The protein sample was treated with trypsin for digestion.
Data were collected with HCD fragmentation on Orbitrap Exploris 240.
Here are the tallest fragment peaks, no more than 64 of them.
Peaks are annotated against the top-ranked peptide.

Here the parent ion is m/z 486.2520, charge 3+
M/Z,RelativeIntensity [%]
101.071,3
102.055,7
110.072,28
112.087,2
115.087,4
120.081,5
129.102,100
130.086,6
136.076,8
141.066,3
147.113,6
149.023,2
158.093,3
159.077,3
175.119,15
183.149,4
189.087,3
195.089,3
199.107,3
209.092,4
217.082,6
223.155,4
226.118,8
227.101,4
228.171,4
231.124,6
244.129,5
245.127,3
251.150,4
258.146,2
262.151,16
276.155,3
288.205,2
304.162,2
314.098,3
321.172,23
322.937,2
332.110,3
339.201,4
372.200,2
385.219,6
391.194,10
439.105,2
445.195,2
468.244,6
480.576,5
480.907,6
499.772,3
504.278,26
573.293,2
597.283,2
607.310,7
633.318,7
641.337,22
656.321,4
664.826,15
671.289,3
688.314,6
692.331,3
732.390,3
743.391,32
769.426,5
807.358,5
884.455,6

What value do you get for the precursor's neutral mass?
Multiplying (m/z − 1.00728) by 3 gives a neutral mass of 1455.734 Da.

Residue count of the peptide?
12 amino acid residues.

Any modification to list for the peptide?
The answer is no.

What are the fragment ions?
175.119 -> y1; 262.151 -> y2; 391.194 -> y3; 504.278 -> y4; 641.337 -> y5; 321.172 -> y5++; 769.426 -> y6; 385.219 -> y6++; 884.455 -> y7; 607.310 -> y10++; 664.826 -> y11++; 244.129 -> b2; 573.293 -> b5; 688.314 -> b6; 158.093 -> y1-NH3; 245.127 -> y2-NH3; 226.118 -> b2-H2O; 227.101 -> b2-NH3; 671.289 -> b6-NH3; 480.576 -> p-NH3+++; 189.087 -> int. SE-CO; 217.082 -> int. SE; 223.155 -> int. HL-CO; 251.150 -> int. HL; 314.098 -> int. DSE-H2O; 332.110 -> int. DSE; 445.195 -> int. DSEL; 102.055 -> Imm-E; 110.072 -> Imm-H; 112.087 -> Imm-R-NH3; 480.907 -> p-NH3+++ iso1

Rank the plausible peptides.
* KDSELDKHLESR (99%)

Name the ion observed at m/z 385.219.
The identity of the m/z 385.219 peak is y6++: the last 6 residues (KHLESR), charge 2+.

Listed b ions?
b2, b5 and b6.

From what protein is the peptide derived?
Protein phosphatase 1B (PPM1B, O75688), residues 308 to 319.